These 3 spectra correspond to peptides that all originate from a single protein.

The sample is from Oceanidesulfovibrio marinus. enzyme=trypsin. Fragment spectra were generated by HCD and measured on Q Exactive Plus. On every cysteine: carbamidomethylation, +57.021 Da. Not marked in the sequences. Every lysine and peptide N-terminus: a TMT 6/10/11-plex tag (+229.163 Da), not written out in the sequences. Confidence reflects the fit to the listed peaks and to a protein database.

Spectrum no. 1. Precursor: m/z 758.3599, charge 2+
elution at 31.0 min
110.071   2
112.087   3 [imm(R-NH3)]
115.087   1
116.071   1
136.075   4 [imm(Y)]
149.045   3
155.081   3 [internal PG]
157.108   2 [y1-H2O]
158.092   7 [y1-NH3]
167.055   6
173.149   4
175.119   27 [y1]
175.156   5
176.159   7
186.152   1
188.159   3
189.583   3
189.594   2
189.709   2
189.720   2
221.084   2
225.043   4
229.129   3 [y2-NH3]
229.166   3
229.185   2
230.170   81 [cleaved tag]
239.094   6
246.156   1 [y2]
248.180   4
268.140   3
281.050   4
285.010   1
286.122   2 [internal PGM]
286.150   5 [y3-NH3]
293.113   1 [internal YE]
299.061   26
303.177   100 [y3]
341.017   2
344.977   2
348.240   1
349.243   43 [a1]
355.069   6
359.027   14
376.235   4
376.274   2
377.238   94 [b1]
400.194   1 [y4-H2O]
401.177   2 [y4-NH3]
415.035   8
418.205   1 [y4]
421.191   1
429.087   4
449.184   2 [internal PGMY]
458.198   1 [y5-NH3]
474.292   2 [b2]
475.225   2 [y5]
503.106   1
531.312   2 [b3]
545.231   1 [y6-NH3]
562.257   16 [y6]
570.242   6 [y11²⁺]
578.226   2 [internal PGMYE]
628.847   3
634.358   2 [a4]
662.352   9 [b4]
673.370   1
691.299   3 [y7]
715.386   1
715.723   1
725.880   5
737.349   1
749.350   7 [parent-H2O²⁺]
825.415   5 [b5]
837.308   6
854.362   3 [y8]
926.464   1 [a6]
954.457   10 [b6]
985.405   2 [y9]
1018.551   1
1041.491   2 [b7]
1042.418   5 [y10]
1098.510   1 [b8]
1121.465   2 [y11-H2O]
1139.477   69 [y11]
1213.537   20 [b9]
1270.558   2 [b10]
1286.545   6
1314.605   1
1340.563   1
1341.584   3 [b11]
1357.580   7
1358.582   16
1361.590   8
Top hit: FPGMYESGDGAR, 99%

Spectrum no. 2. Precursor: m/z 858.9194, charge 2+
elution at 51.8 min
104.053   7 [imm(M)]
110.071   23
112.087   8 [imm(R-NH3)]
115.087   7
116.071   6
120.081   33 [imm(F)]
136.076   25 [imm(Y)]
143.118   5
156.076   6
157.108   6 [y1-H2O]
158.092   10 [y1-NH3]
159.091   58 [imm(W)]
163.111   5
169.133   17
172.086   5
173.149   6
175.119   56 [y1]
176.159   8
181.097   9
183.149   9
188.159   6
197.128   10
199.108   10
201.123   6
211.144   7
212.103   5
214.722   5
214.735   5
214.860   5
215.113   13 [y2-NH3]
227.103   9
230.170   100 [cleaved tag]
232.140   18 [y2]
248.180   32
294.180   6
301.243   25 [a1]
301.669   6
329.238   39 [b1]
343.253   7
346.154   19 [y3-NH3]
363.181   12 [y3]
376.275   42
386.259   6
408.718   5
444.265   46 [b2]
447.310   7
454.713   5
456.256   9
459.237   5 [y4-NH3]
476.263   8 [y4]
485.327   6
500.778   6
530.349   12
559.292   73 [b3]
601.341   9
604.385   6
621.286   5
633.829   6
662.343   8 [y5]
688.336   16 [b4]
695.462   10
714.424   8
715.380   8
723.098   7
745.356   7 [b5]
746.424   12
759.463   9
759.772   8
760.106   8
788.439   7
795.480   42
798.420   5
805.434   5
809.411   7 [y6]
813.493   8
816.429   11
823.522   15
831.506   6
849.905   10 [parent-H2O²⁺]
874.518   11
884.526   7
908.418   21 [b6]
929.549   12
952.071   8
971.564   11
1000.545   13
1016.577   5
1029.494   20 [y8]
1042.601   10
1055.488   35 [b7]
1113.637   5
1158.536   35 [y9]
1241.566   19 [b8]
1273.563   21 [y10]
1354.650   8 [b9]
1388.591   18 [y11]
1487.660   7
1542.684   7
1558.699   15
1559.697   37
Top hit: VDDEGYFWIMGR, 99%

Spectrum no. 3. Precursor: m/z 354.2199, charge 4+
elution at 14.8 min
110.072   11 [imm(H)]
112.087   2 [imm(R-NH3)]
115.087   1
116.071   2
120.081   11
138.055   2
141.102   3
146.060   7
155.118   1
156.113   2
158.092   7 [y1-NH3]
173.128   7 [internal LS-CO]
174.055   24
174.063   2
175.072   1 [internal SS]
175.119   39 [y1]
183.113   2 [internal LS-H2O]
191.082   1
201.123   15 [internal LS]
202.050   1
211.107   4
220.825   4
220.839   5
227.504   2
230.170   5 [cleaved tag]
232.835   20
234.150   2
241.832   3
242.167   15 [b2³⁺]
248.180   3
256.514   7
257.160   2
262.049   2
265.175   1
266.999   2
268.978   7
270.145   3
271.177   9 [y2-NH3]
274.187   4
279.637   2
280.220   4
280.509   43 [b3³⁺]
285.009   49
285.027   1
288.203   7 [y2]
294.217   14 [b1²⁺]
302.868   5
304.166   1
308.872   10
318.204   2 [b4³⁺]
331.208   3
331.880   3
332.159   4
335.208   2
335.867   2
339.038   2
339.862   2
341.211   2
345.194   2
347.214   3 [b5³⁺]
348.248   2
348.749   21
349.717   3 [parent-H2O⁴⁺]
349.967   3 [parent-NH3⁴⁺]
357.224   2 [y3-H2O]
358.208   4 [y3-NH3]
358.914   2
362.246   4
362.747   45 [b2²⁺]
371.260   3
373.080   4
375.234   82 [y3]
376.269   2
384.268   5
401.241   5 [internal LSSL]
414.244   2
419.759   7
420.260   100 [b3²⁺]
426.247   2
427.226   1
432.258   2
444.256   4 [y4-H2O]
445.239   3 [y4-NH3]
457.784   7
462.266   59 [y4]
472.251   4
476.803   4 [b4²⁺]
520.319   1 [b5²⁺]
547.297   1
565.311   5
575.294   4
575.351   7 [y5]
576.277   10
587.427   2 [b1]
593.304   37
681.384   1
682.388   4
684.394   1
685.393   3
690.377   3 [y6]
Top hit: KHDLSSLR, 99%

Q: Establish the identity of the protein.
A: Acetyl-coenzyme A synthetase (acs, A0ABX6NI47).

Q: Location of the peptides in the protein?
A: KHDLSSLR (384-391), FPGMYESGDGAR (502-513), VDDEGYFWIMGR (514-525).

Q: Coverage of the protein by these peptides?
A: 5% coverage, from 32 of 663 residues.